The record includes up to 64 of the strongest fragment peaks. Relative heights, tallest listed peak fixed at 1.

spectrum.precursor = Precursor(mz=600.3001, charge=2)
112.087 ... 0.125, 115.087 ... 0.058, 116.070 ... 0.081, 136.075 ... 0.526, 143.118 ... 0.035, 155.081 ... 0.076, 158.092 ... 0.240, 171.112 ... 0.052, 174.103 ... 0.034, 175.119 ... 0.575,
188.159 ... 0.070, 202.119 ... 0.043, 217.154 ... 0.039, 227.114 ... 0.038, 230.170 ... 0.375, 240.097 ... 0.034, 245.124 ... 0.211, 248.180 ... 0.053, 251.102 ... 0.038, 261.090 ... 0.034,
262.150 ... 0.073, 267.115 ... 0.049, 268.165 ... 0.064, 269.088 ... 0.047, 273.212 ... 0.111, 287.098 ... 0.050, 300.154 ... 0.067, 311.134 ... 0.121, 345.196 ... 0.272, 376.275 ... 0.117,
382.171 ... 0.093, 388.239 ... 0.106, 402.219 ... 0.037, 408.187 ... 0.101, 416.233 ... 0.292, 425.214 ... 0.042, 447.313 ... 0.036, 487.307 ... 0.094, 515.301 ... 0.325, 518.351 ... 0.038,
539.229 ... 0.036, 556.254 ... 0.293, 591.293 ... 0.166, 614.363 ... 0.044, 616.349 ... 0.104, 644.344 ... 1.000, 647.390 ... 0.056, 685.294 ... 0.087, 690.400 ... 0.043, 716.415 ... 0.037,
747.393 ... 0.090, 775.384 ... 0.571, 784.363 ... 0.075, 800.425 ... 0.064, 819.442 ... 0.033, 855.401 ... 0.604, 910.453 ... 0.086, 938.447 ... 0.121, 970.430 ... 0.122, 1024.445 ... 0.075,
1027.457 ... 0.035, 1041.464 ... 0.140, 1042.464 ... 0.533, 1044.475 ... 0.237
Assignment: [+229.1629]-DAVEMYSR, very strong, 99%
PTMs: a TMT 6/10/11-plex tag on the N-terminus
Molecular formula: C48[13C]4H83N12[15N]O17S
Precursor mass error: +0.1 ppm
Bond coverage: 7 of 7
From protein: Intraflagellar transport protein 172 (IFT172, Q5DM57)
Position in protein: 947-954
Organism: Chlamydomonas reinhardtii
Peaks accounted for: Imm-R-NH3 (112.09); Imm-Y (136.08); AV-CO internal (143.12); y(1)-NH3+ (158.09); AV internal (171.11); y(1)+ (175.12); cleaved tag (230.17); y(2)-NH3+ (245.12); YS internal (251.10); EM internal (261.09); y(2)+ (262.15); AVE internal (300.15); b(1)+ (345.20); a(2)+ (388.24); y(3)-NH3+ (408.19); b(2)+ (416.23); y(3)+ (425.21); a(3)+ (487.31); b(3)+ (515.30); y(4)-NH3+ (539.23); y(4)+ (556.25); parent-H2O++ (591.29); a(4)+ (616.35); b(4)+ (644.34); y(5)+ (685.29); a(5)+ (747.39); b(5)+ (775.38); y(6)+ (784.36); y(7)+ (855.40); a(6)+ (910.45); b(6)+ (938.45)

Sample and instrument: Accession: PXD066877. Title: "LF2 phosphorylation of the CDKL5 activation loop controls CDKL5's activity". The sample material stems from Chlamydomonas reinhardtii. Sample conditions: method: TMT 6-plex, Q Exactive Plus. Digestion was done with trypsin. Precursors were fragmented using HCD.